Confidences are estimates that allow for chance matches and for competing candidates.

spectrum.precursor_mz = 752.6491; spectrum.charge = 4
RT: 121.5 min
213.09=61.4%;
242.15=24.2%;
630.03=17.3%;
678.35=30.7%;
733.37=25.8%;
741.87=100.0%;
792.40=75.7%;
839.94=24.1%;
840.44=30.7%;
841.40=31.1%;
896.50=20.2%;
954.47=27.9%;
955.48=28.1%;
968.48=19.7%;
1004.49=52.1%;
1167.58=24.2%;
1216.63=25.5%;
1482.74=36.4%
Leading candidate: HIADLAGNPDLVLPVPAFNVINGGSHAGNK
ID confidence: good, 90%
Mods: none; Molecular formula: C134H211N39O40; Theoretical neutral mass: 3006.5676 Da; Bond coverage: 9 of 29; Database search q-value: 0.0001; Protein: Beta-enolase (Eno3, P21550); Position in protein: 133-162; Neutral mass: 3006.567 Da
Ion assignments: {"int(PD)": 213.09, "int(LAG)": 242.15, "b7": 678.35, "y15-NH3(2+)": 733.37, "y15(2+)": 741.87, "b8": 792.40, "y17(2+)": 839.94, "y9": 841.40, "y18(2+)": 896.50, "y10": 954.47, "y10 13C": 955.48, "b10": 1004.49, "y12": 1167.58, "b12": 1216.63, "y15": 1482.74}

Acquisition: The sample was sourced from Mus musculus. Proteins were cut into peptides with trypsin. Acquired on Orbitrap Exploris 480 with HCD.